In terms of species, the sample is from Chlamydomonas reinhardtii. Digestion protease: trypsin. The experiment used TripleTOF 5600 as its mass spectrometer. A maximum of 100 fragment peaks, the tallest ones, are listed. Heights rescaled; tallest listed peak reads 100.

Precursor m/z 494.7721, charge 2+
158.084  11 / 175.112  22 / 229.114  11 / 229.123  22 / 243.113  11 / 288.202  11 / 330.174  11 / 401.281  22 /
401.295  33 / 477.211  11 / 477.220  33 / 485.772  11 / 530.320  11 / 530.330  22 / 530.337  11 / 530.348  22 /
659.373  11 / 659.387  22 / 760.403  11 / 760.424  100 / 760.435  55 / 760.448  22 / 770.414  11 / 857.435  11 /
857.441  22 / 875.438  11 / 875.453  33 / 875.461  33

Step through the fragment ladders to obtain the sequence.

The 2+ precursor ion, m/z 494.7721, has neutral mass 987.530 Da.

y series, read from the C-terminus, beginning at water plus a proton (19.018):
y2 288.202: +269.184 = a gap that may be L/I + R (this step gives no order)
y3 401.281: +113.079 = L/I
y4 530.330: +129.049 = E
y5 659.373: +129.043 = E
y6 760.424: +101.051 = T
y7 875.453: +115.029 = D
Remainder from the last y ion to MH+: 113.08 = L/I

These steps get as far as LDTEEL[gap 269.184], leaving the gaps open. Any L could be I.

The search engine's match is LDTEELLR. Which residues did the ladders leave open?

269.184 Da is LR, whose residues add up to 269.185.
The peptide's calculated mass is 987.524 Da.

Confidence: near certain, 99%
Identified fragments:
| m/z | ion |
|---|---|
| 760.424 | y(6) |
| 875.453 | y(7) |
| 401.281 | y(3) |
| 530.330 | y(4) |
| 229.114 | b(2) |
| 288.202 | y(2) |
| 485.772 | p-H2O++ |
| 659.373 | y(5) |
| 857.435 | y(7)-H2O |